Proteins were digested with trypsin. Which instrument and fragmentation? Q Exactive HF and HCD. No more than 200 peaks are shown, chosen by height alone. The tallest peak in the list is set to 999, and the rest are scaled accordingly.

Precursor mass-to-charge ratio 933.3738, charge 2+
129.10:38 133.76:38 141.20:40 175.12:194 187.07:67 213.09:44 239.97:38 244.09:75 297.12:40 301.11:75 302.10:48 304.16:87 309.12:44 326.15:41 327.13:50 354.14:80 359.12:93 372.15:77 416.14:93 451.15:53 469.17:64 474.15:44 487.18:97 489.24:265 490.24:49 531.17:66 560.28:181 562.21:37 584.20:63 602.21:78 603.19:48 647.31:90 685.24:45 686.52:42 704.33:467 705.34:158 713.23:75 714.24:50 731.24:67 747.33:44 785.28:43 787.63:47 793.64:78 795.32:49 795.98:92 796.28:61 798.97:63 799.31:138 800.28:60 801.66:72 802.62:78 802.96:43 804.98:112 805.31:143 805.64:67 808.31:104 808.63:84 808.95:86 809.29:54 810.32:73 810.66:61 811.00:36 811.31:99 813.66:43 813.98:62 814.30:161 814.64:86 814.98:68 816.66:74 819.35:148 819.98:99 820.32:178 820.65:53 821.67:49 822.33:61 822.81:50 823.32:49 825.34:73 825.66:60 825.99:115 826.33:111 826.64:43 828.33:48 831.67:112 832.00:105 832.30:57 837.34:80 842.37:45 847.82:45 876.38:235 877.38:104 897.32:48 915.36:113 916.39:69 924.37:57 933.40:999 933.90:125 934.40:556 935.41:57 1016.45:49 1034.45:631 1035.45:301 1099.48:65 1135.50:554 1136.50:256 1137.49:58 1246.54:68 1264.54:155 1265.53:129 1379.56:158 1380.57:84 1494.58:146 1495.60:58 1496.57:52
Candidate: AGGGEDDETTGGDGSAGQER, high, 98%
Share of listed intensity explained: 46%
Backbone bonds with an ion: 13 of 19
Neutral mass: 1864.733 Da
Order not fixed by the main ion series: A1-E5, T10-G11, G17-Q18
Peak identities:
m/z 175.12: y1
m/z 304.16: y2
m/z 489.24: y4
m/z 560.28: y5
m/z 647.31: y6
m/z 704.33: y7
m/z 819.35: y8
m/z 876.38: y9
m/z 1034.45: y11
m/z 1135.50: y12
m/z 1264.54: y13
m/z 1379.56: y14
m/z 1494.58: y15
m/z 372.15: b5
m/z 487.18: b6
m/z 602.21: b7
m/z 731.24: b8
m/z 832.30: b9
m/z 916.39: y10-NH3
m/z 1016.45: y11-H2O
m/z 1246.54: y13-H2O
m/z 354.14: b5-H2O
m/z 469.17: b6-H2O
m/z 584.20: b7-H2O
m/z 713.23: b8-H2O
m/z 924.37: p-H2O^2+
m/z 187.07: internal GE
m/z 244.09: internal GGE
m/z 301.11: internal GGGE
m/z 359.12: internal GGED
m/z 490.24: y4 M+1
m/z 705.34: y7 M+1
m/z 714.24: b8-H2O M+1
m/z 877.38: y9 M+1
m/z 1035.45: y11 M+1
m/z 1136.50: y12 M+1
m/z 1265.53: y13 M+1
m/z 1380.57: y14 M+1
m/z 1495.60: y15 M+1